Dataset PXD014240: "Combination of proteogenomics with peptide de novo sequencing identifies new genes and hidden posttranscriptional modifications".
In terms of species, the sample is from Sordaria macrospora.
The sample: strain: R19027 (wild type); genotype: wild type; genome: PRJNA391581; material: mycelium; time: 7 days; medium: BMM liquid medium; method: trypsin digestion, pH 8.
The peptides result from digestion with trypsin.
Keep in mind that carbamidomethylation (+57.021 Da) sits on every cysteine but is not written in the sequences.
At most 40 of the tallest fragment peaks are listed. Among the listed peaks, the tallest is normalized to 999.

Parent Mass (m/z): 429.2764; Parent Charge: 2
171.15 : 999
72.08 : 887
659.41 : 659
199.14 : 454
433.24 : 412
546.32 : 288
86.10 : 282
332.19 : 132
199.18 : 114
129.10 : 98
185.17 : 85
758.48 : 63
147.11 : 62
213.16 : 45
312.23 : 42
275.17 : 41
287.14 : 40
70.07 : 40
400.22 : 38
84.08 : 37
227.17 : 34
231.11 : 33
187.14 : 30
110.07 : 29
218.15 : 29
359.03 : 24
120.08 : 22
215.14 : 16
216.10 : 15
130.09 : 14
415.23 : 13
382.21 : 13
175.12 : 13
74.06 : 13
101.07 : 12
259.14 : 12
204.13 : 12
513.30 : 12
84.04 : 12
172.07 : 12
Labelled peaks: 147.11 -> y1, 218.15 -> y2, 275.17 -> y3, 332.19 -> y4, 433.24 -> y5, 546.32 -> y6, 659.41 -> y7, 758.48 -> y8, 199.14 -> b2, 312.23 -> b3, 129.10 -> y1-H2O, 130.09 -> y1-NH3, 415.23 -> y5-H2O, 171.15 -> a2, 185.17 -> int(VL-CO), 187.14 -> int(IT-CO), 199.18 -> int(LI-CO), 213.16 -> int(VL), 215.14 -> int(IT), 216.10 -> int(TGG), 227.17 -> int(LI), 287.14 -> int(TGGA), 72.08 -> imm V, 74.06 -> imm T, 84.08 -> imm K-NH3, 86.10 -> imm L/I
Candidates:
1) VVLITGGAK (0.99)
Molecular formula: C39H72N10O11
Monoisotopic mass: 856.5382 Da
Cleavages seen: 8 of 8
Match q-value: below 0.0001
Measured neutral mass: 856.538 Da
Order taken from the database: none